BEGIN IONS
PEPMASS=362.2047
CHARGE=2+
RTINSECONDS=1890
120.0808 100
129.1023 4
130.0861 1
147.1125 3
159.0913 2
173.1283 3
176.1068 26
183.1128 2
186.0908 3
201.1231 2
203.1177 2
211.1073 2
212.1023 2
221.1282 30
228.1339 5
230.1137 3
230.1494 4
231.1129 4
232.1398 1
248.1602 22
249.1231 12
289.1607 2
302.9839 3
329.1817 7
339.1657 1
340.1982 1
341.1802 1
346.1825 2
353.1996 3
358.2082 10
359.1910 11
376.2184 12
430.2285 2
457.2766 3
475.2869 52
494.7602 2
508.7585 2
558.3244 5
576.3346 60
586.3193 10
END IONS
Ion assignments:
| m/z | ion |
|---|---|
| 147.1125 | y1 |
| 248.1602 | y2 |
| 376.2184 | y3 |
| 475.2869 | y4 |
| 576.3346 | y5 |
| 249.1231 | b2 |
| 129.1023 | y1-H2O |
| 130.0861 | y1-NH3 |
| 230.1494 | y2-H2O |
| 358.2082 | y3-H2O |
| 359.1910 | y3-NH3 |
| 457.2766 | y4-H2O |
| 558.3244 | y5-H2O |
| 231.1129 | b2-H2O |
| 221.1282 | a2 |
| 353.1996 | precursor-H2O++ |
| 173.1283 | internal-TV-CO |
| 183.1128 | internal-TV-H2O |
| 201.1231 | internal-TV |
| 212.1023 | internal-QT-H2O |
| 228.1339 | internal-VQ |
| 230.1137 | internal-QT |
| 329.1817 | internal-TVQ |
| 430.2285 | internal-TVQT |
| 120.0808 | imm F |
Rank 1: FTVQTK [very high, 99%]
Molecular formula: C33H54N8O10 | Theoretical neutral mass: 722.3963 Da | Matched intensity: 86% | Observed mass: 722.395 Da | Stretches of unproven order: none

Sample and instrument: The sample was sourced from Homo sapiens. The protein sample was treated with trypsin for digestion. Ions fragmented via HCD.